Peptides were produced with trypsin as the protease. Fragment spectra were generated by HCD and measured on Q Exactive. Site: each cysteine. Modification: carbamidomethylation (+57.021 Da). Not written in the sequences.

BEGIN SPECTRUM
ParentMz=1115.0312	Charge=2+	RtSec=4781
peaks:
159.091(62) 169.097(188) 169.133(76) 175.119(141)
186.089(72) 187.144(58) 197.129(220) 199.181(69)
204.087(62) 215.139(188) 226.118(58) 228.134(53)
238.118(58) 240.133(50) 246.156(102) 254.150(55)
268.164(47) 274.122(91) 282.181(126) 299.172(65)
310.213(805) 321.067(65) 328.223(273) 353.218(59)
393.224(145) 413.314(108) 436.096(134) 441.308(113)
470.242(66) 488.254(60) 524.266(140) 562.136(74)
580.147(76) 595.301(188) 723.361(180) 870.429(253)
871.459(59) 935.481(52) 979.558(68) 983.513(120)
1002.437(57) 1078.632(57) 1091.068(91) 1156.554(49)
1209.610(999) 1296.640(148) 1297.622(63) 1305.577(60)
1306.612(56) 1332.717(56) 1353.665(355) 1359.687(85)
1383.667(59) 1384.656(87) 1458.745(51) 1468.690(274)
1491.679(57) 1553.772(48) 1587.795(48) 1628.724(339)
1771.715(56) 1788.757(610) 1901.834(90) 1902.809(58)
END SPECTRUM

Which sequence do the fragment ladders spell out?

The precursor ion (m/z 1115.0312, charge 2+) has a neutral mass of 2228.048 Da.

y series | from C-terminus | start H2O + H+ (19.018):
y1 175.119: +156.101 = R
y2 246.156: +71.037 = A
y3 393.224: +147.068 = F
y4 524.266: +131.042 = M
y5 595.301: +71.035 = A
y6 723.361: +128.060 = Q
y7 870.429: +147.068 = F
y8 983.513: +113.084 = L/I
y10 1209.610: +226.097 = possibly E + P (order not shown)
y11 1296.640: +87.030 = S
y12 1353.665: +57.025 = G
y13 1468.690: +115.025 = D
y14 1628.724: +160.034 = C(+57.02)
y15 1788.757: +160.033 = C(+57.02)
y16 1901.834: +113.077 = L/I
Delta mass, final y ion to intact peptide (MH+): 327.22 = unidentified residues

b ladder, starting at 1.007 for a proton, read from the N-terminus:
b2 215.139: +214.132 = possibly L/I + T (order not shown)
b3 328.223: +113.084 = L/I
b4 441.308: +113.085 = L/I

These singly charged ions give only part of the sequence: [gap 214.132]LLCCDGS[gap 226.097]LFQAMFAR. I and L are not distinguished.

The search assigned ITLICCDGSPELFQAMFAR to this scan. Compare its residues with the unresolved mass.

214.132: IT, 214.132 by calculation
226.097: PE, 226.095 by calculation
Calculated mass 2228.043 Da; observed 2228.048 Da.

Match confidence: 99%
Peak assignments: 175.119 = y1; 187.144 = a2; 197.129 = b2-H2O; 215.139 = b2; 246.156 = y2; 274.122 = internal IC; 310.213 = b3-H2O; 321.067 = internal CC; 328.223 = b3; 393.224 = y3; 413.314 = a4; 436.096 = internal CCD; 441.308 = b4; 488.254 = internal TLIC; 524.266 = y4; 595.301 = y5; 723.361 = y6; 870.429 = y7; 983.513 = y8; 1002.437 = b9-H2O; 1209.610 = y10; 1296.640 = y11; 1353.665 = y12; 1468.690 = y13; 1628.724 = y14; 1771.715 = y15-NH3; 1788.757 = y15; 1901.834 = y16